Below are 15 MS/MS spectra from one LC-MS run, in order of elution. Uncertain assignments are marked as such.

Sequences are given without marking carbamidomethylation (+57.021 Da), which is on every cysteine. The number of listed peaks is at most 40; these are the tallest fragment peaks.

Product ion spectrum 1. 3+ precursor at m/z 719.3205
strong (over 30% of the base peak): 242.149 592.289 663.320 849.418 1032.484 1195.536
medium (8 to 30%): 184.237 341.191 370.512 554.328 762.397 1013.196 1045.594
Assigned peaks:
int VAA	242.15
y5	592.29
y6	663.32
y7	762.40
y8	849.42
Top hit: SQSHM[Oxidation]AFENASTSVAASQMR
Assignment confidence: toss-up
Other candidates: none close

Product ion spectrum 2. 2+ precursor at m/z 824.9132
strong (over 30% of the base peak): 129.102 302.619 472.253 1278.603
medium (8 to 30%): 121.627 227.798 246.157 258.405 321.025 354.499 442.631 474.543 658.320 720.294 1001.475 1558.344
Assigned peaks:
y2	246.16
y4	472.25
y6	658.32
y11	1278.60
Top hit: LEKNYETLADPEAR
Assignment confidence: very likely
Other candidates: none close
Formula: C71H113N19O26
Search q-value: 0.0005
Order taken from the database: L1-K3, N4-L8, A9-D10, P11-E12, A13-R14

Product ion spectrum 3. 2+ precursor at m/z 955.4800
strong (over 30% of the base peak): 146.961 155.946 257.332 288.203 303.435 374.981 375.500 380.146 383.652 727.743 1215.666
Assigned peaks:
y2	288.20
b3	380.15
y11	1215.67
Top hit: YESLSDPSKLDSGKDLR
Assignment confidence: toss-up
Other candidates: none close

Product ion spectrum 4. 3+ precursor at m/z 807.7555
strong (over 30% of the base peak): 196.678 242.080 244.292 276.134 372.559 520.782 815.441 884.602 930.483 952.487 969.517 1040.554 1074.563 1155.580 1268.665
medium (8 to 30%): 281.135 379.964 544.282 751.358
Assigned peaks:
b2	276.13
y9(2+)	520.78
b5-H2O	544.28
y6	815.44
y16(2+)	930.48
y8-NH3	952.49
y8	969.52
y9	1040.55
y10	1155.58
y11	1268.67
Top hit: FQTGKYEVTVIDAPGHRDFIK
Assignment confidence: very likely
Other candidates: none close
Formula: C111H169N29O32
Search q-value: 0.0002
Order taken from the database: F1-Q2, T3-K5, Y6-V10, P14-G15, H16-K21

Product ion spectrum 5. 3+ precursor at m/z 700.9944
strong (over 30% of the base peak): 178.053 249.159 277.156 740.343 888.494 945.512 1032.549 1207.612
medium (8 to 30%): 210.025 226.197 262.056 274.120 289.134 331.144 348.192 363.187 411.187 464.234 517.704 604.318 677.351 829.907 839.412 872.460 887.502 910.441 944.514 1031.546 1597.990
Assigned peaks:
a2	249.16
b2	277.16
b3	348.19
y3	363.19
y4	464.23
y6	740.34
y7	839.41
Top hit: YIAAPSGSQNDSAVFETSEK
Assignment confidence: very likely
Other candidates: none close
Formula: C90H137N23O35
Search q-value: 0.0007
Order taken from the database: Y1-I2, A4-A13, F15-E16, S18-K20

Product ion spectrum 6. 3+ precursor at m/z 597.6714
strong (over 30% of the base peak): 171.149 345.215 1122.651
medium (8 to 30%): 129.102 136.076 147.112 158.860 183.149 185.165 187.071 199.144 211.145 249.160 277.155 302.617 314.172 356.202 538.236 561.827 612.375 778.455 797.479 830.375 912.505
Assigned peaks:
y1-H2O	129.10
y1	147.11
a2	171.15
int PI-CO	183.15
int DA	187.07
b2	199.14
int PI	211.15
b3	314.17
y3	345.22
y11(2+)	561.83
y6	612.38
y8	797.48
y9	912.51
y11	1122.65
Top hit: VVDALGNPIDGKGPIPTK
Assignment confidence: very likely
Other candidates: none close
Formula: C80H135N21O25
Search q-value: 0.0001
Order taken from the database: A4-N7, P8-I9, G11-K12, G13-I15, P16-T17

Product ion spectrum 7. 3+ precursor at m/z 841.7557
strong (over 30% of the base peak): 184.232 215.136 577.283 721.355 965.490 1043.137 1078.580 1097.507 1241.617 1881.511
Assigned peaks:
b10(2+)	577.28
y12(2+)	721.36
y8	965.49
y9	1078.58
Top hit: ILQHM[Oxidation]VDTQAEYIMELTDKTK
Assignment confidence: toss-up
Other candidates: none close

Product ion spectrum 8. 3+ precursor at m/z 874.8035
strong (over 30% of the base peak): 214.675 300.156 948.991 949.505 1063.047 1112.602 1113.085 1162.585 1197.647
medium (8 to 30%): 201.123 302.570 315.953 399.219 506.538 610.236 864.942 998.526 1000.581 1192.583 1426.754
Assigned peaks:
a2	201.12
b3	300.16
b4	399.22
y16(2+)	948.99
y17(2+)	998.53
y9	1000.58
y18(2+)	1063.05
y19(2+)	1112.60
y21(2+)	1197.65
Top hit: EVAVVEVPNVRWEDIGGLEEVKR
Assignment confidence: very likely
Other candidates: none close
Formula: C116H188N32O37
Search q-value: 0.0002
Order taken from the database: E1-V2, P8-D14, I15-R23

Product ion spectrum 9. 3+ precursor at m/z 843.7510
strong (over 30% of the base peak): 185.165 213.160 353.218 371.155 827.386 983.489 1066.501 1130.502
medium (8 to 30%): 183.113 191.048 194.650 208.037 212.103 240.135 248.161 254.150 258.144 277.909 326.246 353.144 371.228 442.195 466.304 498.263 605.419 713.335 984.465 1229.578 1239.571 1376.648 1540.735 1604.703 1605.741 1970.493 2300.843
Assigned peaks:
a2	185.17
b2	213.16
y2	248.16
b3	326.25
int PSAD	371.16
int PSADA	442.20
b5-H2O	466.30
y4	498.26
y6	713.34
y7	827.39
y9	983.49
y10	1130.50
y11	1229.58
y12	1376.65
y14-CH4SO	1540.74
Top hit: VIISAPSADAPMFVM[Oxidation]GVNNTSYTK
Assignment confidence: very likely
Other candidates: none close
Formula: C111H177N27O36S2
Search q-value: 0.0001
Order taken from the database: V1-I2, S4-M12, G16-V17, N19-T20, S21-Y22, T23-K24

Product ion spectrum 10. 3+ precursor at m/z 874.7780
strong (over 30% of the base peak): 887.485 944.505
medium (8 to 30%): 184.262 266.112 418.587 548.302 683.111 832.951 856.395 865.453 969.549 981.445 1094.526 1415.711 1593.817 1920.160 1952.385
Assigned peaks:
y5	548.30
y8	887.49
y9	944.51
b9	981.45
b10	1094.53
y14	1415.71
Top hit: DTDGKYTVTLIEGDGIGPEISQSVK
Assignment confidence: very likely
Other candidates: none close
Formula: C113H184N28O43
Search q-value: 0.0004
Order taken from the database: D1-T9, E12-I16, P18-I20, S21-K25

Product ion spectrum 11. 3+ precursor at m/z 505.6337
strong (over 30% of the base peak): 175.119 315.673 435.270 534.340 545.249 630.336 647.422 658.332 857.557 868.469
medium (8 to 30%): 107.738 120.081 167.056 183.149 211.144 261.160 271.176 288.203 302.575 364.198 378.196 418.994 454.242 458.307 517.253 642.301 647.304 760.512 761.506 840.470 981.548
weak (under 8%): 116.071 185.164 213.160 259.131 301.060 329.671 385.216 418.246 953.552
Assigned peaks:
immonium F	120.08
y1	175.12
int LP-CO	183.15
int IV-CO	185.16
int LP	211.14
int IV	213.16
int FI	261.16
y2-NH3	271.18
y2	288.20
b5(2+)	329.67
b6(2+)	378.20
b3	385.22
y3-NH3	418.25
y3	435.27
a4	517.25
y4	534.34
b4	545.25
a5	630.34
y5	647.42
b5	658.33
y6	760.51
a7	840.47
y7	857.56
b7	868.47
a8	953.55
b8	981.55
Top hit: LRDCLPLIVFIR
Assignment confidence: near certain
Other candidates: none close
Formula: C70H119N19O16S
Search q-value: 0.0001
Order taken from the database: L1-D3

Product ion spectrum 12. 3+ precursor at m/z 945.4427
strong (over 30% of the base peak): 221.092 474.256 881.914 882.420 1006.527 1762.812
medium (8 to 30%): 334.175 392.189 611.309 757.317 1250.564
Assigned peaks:
b2	221.09
b3	334.18
y4	474.26
y5	611.31
int PQTWED	757.32
y15(2+)	881.91
y15(2+) iso1	882.42
y9	1006.53
y15	1762.81
Top hit: GYLWNYGAFPQTWEDPNAIHPETK
Assignment confidence: very likely
Other candidates: none close
Formula: C133H180N32O38
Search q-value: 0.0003
Order taken from the database: G1-Y2, W4-F9, P10-D15, P16-I19, P21-K24

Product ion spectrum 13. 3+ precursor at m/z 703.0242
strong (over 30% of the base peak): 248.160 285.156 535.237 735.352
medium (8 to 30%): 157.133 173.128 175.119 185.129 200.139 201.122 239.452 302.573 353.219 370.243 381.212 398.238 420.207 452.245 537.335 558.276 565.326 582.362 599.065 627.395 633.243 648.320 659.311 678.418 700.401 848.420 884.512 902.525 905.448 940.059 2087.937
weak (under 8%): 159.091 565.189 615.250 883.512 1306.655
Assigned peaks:
int IA-CO	157.13
int IS-CO	173.13
int IA	185.13
int IS	201.12
y2	248.16
b3	285.16
a4	370.24
b4-NH3	381.21
b4	398.24
y4	420.21
y5	535.24
b6-NH3	565.33
b6	582.36
y6	648.32
b7-NH3	678.42
y7	735.35
y9	905.45
Top hit: LGNLIAIYDDNGISIDGDTK
Assignment confidence: near certain
Other candidates: none close
Formula: C91H147N23O34
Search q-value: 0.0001
Order taken from the database: L1-N3, I5-A6, I7-N11, G12-I13, G17-D18, T19-K20

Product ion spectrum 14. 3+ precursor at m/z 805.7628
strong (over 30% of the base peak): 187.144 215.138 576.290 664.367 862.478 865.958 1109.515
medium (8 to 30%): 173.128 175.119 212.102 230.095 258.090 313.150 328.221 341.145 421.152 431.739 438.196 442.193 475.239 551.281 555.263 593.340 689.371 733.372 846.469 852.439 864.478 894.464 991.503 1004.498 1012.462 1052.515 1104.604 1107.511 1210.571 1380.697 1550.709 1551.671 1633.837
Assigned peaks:
a2	187.14
b2	215.14
b3	328.22
y8(2+)	431.74
y8	862.48
y16(2+)	865.96
y17(2+)	894.46
y9	991.50
y10	1104.60
y12	1380.70
y15	1633.84
Top hit: TILWNGPPGVFELEPFANGTKK
Assignment confidence: very likely
Other candidates: none close
Formula: C114H171N27O31
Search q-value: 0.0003
Order taken from the database: T1-I2, W4-N5, P8-V10, F11-E12, P15-K22

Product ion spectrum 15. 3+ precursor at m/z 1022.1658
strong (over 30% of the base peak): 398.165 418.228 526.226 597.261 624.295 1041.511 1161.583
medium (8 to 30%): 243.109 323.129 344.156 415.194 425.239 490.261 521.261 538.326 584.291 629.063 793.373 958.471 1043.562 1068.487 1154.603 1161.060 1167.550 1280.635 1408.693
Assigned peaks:
int GGQ	243.11
b4-H2O	323.13
int TGGQ	344.16
b5	398.17
y4	418.23
y11(2+)	521.26
b6	526.23
b7	597.26
y11	1041.51
y12	1154.60
y22(2+)	1161.06
Top hit: [Gln->pyro-Glu]-QATGGQAFPQSVFDHWAVLPGGSPLDPSSK
Assignment confidence: toss-up
Other candidates: none close

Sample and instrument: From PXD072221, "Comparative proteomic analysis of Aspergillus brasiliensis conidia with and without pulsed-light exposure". The sample was sourced from Aspergillus brasiliensis CBS 101740. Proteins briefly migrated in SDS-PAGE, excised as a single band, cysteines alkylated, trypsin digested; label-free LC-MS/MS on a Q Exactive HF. Sample details: strain: CBS 101740; material: conidia; treatment: untreated control; dose: 0 J/cm2. Digestion was done with trypsin. Mass spectrometer used: Q Exactive HF.